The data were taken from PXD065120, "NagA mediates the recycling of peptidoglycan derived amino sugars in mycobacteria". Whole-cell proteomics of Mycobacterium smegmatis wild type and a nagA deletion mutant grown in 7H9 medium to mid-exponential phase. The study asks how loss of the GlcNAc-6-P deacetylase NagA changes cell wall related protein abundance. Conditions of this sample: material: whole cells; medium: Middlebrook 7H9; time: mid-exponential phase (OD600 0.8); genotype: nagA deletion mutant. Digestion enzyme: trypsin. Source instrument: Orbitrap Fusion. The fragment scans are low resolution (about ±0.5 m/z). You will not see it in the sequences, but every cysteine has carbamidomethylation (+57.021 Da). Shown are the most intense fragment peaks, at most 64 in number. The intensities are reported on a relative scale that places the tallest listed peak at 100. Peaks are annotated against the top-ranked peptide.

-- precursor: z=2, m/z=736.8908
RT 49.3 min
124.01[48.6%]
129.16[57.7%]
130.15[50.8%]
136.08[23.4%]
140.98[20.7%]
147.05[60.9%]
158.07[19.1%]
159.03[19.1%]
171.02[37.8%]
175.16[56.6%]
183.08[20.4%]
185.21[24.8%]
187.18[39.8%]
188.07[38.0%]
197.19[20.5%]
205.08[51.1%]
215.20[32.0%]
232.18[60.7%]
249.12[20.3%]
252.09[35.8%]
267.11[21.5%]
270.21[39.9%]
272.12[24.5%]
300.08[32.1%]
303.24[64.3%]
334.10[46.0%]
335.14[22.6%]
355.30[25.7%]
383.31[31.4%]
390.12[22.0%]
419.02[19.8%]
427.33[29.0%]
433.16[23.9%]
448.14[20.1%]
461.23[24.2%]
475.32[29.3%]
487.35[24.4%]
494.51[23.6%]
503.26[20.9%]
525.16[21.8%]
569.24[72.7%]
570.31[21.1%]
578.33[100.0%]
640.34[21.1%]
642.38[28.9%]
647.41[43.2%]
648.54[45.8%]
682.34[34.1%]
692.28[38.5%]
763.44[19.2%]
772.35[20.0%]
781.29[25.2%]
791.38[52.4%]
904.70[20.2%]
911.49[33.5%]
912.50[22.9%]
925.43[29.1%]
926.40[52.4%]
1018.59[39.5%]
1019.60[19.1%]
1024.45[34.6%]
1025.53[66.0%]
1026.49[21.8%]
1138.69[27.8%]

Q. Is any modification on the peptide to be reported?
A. Nope.

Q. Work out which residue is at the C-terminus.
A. K = lysine.

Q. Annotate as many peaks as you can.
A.
147.05  y1+ +K
303.24  y3+ +GV
692.28  y6+ +FLE
791.38  y7+ +V
1018.59  y9+ +NI
578.33  y10++ +H
569.24  b5+
682.34  b6+ +I
781.29  b7+ +V
129.16  y1-H2O+
1138.69  y10-NH3+
171.02  b2-H2O+
300.08  b3-H2O+
763.44  b7-H2O+
570.31  b5+ 13C
1019.60  y9+ 13C

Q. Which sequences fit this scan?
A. TSEHNIVFLEGVK, probability 0.99